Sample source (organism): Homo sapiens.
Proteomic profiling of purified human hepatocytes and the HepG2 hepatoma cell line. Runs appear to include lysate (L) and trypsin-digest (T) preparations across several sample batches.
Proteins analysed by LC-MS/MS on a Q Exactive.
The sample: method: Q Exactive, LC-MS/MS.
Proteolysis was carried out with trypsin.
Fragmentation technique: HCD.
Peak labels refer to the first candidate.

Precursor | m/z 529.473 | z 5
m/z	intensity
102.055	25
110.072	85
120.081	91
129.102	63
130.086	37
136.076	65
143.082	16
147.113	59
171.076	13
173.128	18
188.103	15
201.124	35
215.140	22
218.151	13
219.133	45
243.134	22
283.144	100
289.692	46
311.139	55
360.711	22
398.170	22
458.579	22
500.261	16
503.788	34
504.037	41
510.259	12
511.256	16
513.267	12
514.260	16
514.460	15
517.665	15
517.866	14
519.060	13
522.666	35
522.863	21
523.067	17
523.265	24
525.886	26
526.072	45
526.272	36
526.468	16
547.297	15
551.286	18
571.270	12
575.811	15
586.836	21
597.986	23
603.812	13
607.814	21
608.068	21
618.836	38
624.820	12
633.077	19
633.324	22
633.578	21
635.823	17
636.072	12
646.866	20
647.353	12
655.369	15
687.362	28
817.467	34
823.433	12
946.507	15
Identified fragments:
- y1, 147.113
- y2, 218.151
- y5, 551.286
- y11^2, 618.836
- y12^2, 687.362
- y12^3, 458.579
- y16^3, 597.986
- y1-H2O, 129.102
- y1-NH3, 130.086
- y2-NH3, 201.124
- y11-CH4SO^2, 586.836
- y12-CH4SO^2, 655.369
- a2, 188.103
- precursor-NH3^5, 526.072
- immonium E, 102.055
- immonium H, 110.072
- immonium F, 120.081
- precursor-NH3^5 13C, 526.272
- precursor-NH3^5 13C2, 526.468
Sequences that fit:
1. NTEDRHVFSAIHSTRDILSVM(ox)AK (90%)
Chemical formula: C112H183N35O37S
Calculated mass: 2642.3235 Da
Matched intensity: 39%
Backbone bonds with an ion: 6 of 22
Taxon: Homo sapiens
Precursor neutral mass: 2642.329 Da